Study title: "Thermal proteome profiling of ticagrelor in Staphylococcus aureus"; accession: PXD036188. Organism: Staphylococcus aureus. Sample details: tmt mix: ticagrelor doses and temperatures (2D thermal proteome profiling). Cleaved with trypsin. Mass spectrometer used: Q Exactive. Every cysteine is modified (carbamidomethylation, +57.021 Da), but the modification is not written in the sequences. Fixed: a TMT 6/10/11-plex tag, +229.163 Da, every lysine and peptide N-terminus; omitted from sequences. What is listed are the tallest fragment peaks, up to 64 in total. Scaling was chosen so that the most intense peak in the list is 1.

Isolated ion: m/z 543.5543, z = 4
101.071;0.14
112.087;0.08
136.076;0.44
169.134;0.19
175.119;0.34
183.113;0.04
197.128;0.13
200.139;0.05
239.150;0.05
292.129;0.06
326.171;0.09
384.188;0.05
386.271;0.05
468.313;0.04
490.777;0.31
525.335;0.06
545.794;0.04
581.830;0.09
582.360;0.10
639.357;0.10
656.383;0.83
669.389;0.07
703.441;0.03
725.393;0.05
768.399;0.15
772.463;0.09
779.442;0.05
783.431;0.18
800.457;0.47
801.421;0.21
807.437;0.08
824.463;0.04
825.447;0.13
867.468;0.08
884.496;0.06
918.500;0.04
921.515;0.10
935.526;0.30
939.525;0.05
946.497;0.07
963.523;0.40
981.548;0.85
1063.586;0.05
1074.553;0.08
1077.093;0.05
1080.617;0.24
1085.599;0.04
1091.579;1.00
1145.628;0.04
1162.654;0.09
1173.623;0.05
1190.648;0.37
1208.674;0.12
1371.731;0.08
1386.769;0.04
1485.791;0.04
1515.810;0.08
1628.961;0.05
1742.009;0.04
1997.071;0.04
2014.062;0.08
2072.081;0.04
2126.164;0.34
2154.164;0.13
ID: RVGGSNYQVPVEVRPER
Probability: 99%
Mods: only the fixed ones | Molecular formula: C91[13C]4H156N29[15N]O28 | Calculated monoisotopic mass: 2170.1810 Da | Matched intensity: 78% | Backbone bonds with an ion: 10 of 16 | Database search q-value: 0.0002 | Source protein: Small ribosomal subunit protein uS7 (rpsG, P66615) | Location: 79-95 | Neutral mass: 2170.188 Da
Peak labels:
101.071;0.14 <Q immonium>
112.087;0.08 <R-NH3 immonium>
136.076;0.44 <Y immonium>
169.134;0.19 <VP-CO internal>
175.119;0.34 <y1>
183.113;0.04 <?>
197.128;0.13 <VP internal>
200.139;0.05 <?>
239.150;0.05 <?>
292.129;0.06 <YQ internal>
326.171;0.09 <PVE internal>
384.188;0.05 <y3-NH3>
386.271;0.05 <b1>
468.313;0.04 <b2-NH3>
490.777;0.31 <?>
525.335;0.06 <b3-NH3>
545.794;0.04 <?>
581.830;0.09 <?>
582.360;0.10 <b4-NH3>
639.357;0.10 <y5-NH3>
656.383;0.83 <y5>
669.389;0.07 <b5-NH3>
703.441;0.03 <?>
725.393;0.05 <?>
768.399;0.15 <y6-NH3>
772.463;0.09 <a6>
779.442;0.05 <?>
783.431;0.18 <b6-NH3>
800.457;0.47 <b6>
801.421;0.21 <?>
807.437;0.08 <?>
824.463;0.04 <?>
825.447;0.13 <?>
867.468;0.08 <y7-NH3>
884.496;0.06 <y7>
918.500;0.04 <?>
921.515;0.10 <?>
935.526;0.30 <a7>
939.525;0.05 <?>
946.497;0.07 <b7-NH3>
963.523;0.40 <b7>
981.548;0.85 <y8>
1063.586;0.05 <y9-NH3>
1074.553;0.08 <b8-NH3>
1077.093;0.05 <?>
1080.617;0.24 <y9>
1085.599;0.04 <?>
1091.579;1.00 <b8>
1145.628;0.04 <?>
1162.654;0.09 <a9>
1173.623;0.05 <b9-NH3>
1190.648;0.37 <b9>
1208.674;0.12 <y10>
1371.731;0.08 <y11>
1386.769;0.04 <b11>
1485.791;0.04 <y12>
1515.810;0.08 <b12>
1628.961;0.05 <?>
1742.009;0.04 <?>
1997.071;0.04 <b16>
2014.062;0.08 <?>
2072.081;0.04 <?>
2126.164;0.34 <?>
2154.164;0.13 <?>